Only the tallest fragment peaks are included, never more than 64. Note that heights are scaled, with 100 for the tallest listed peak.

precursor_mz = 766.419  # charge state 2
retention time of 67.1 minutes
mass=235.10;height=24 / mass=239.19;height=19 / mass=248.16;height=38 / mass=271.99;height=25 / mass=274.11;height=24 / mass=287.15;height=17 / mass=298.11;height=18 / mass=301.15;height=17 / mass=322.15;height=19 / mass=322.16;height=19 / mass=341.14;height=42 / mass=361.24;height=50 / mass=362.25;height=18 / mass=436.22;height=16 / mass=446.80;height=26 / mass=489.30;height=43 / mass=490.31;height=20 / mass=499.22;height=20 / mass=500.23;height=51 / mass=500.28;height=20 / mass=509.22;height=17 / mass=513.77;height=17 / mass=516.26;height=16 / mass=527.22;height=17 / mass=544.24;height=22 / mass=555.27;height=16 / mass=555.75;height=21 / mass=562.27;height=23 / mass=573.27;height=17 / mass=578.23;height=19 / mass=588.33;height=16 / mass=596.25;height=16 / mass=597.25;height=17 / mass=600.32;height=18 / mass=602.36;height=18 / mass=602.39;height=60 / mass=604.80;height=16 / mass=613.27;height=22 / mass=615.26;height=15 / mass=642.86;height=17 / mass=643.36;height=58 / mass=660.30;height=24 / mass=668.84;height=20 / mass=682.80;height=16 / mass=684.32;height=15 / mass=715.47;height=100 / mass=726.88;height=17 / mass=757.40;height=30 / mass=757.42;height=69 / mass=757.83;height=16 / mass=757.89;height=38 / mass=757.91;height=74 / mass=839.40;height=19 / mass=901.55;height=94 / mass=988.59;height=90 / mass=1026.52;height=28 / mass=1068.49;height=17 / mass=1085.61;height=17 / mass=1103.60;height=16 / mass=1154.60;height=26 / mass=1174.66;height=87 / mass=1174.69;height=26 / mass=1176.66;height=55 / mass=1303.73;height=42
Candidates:
  QTQWSWILQITK 99%
Mods: none
Molecular formula: C72H110N18O19
Matched intensity: 49%
Source protein: Desmoplakin (DSP, P15924)
Species: Homo sapiens
Observed mass: 1530.823 Da
Order not shown by the fragments: Q1-Q3, T11-K12
Ions assigned: 248.16 y2 | 341.14 b3-NH3 | 361.24 y3 | 489.30 y4 | 500.28 internal SWIL | 516.26 a4 | 527.22 b4-NH3 | 544.24 b4 | 602.39 y5 | 613.27 b5-H2O | 642.86 y10-H2O^2+ | 643.36 y10-NH3^2+ | 715.47 y6 | 757.42 parent-H2O^2+ | 757.91 parent-NH3^2+ | 901.55 y7 | 988.59 y8 | 1026.52 b8-NH3 | 1174.66 y9

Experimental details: This sample is of Homo sapiens origin. Conditions of this sample: strain: FreeStyle 293-F; material: cells; treatment: glucagon (1-29); dose: 1 µM; time: 10 min. The enzyme used for digestion was trypsin.